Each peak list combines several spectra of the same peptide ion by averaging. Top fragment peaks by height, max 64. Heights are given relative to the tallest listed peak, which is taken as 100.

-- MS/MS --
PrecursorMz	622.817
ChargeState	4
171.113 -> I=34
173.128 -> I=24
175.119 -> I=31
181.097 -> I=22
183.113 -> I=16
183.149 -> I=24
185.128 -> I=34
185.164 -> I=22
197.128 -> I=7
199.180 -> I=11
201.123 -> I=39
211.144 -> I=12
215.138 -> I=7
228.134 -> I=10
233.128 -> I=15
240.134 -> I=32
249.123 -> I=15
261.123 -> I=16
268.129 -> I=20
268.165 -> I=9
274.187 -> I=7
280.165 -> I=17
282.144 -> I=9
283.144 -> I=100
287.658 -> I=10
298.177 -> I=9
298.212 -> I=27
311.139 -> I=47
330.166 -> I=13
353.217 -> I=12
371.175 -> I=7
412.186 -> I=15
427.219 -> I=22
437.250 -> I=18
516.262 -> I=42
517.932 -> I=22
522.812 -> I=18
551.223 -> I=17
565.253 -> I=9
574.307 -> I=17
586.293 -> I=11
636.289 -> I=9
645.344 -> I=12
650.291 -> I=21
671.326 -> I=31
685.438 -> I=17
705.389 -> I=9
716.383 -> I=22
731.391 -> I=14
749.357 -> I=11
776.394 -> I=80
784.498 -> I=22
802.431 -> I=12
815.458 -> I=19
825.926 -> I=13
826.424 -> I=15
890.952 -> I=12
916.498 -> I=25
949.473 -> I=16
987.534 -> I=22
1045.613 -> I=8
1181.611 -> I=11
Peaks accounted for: 171.113 -> int VA; 173.128 -> int TV-CO; 175.119 -> y1; 183.113 -> int TV-H2O; 183.149 -> int PI-CO; 197.128 -> int VP; 201.123 -> int TV; 211.144 -> int PI; 249.123 -> int FT; 274.187 -> y2; 280.165 -> int PTV-H2O; 283.144 -> a2; 287.658 -> y4++; 298.177 -> int PTV; 311.139 -> b2; 330.166 -> int TVE; 371.175 -> int PIC(cam); 412.186 -> b3; 427.219 -> int PTVE; 437.250 -> y3; 517.932 -> y14+++; 565.253 -> int PIC(cam)GH; 574.307 -> y4; 636.289 -> int PIC(cam)GHA; 645.344 -> y5; 671.326 -> y12++; 716.383 -> y6; 776.394 -> y14++; 815.458 -> y7; 825.926 -> y15++; 826.424 -> y15++ isotope; 916.498 -> y8; 987.534 -> y9; 1181.611 -> y11
Proposed sequence: YFTPTVEVPIC(cam)GHATVAAHYVR (confidence 0.99)
Modified residues: carbamidomethylation on C11 | Calculated monoisotopic mass: 2487.2369 Da | Matched intensity: 62% | Bond coverage: 15 of 21 | Protein match: Uncharacterized isomerase YddE (yddE, P37757) | Protein positions: 62-83 | Organism: Escherichia coli | Order not fixed by the main ion series: Y1-F2, P4-E7, P9-I10, G12-H13

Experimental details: The sample was prepared from Escherichia coli. Fragment ions were generated by HCD.